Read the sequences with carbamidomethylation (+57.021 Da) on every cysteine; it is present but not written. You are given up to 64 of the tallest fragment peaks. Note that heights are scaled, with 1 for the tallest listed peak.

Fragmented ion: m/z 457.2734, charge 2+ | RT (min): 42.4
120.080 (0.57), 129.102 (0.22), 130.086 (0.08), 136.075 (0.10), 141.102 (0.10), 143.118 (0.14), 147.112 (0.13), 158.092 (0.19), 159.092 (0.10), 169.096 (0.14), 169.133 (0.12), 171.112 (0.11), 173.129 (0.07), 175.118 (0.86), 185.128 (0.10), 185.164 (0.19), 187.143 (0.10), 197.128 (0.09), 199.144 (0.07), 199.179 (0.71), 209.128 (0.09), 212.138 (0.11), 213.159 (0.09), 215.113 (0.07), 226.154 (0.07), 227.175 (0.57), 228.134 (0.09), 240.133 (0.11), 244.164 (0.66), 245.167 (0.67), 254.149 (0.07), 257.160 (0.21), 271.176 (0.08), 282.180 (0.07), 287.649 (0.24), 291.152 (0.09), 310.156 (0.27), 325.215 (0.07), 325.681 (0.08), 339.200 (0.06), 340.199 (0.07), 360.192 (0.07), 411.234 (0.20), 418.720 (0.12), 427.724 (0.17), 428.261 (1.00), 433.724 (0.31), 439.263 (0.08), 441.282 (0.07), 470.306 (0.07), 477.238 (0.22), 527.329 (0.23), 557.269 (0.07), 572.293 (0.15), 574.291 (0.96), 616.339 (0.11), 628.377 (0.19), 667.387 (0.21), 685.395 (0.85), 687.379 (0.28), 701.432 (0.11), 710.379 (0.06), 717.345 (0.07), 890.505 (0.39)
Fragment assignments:
| m/z | ion |
|---|---|
| 158.092 | y1-NH3 |
| 175.118 | y1 |
| 199.179 | a2 |
| 227.175 | b2 |
| 287.649 | y6^2+ |
| 477.238 | y5 |
| 557.269 | y6-NH3 |
| 574.291 | y6 |
| 687.379 | y7 |
Putative peptide: LLLPGTGSR - 0.95
Precursor error: -7.7 ppm; Share of listed intensity explained: 29%; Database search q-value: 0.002; Protein: Mitochondrial mRNA pseudouridine synthase Rpusd3 (Rpusd3, Q14AI6); Residues: 310-318; Observed mass: 912.532 Da

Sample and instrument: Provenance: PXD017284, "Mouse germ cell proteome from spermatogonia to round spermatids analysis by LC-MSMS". Species sampled: Mus musculus. Recorded for this sample: material: male germ cells; fraction: fraction 5. The proteins underwent trypsin digestion. Precursors were fragmented using HCD; instrument: Q Exactive HF.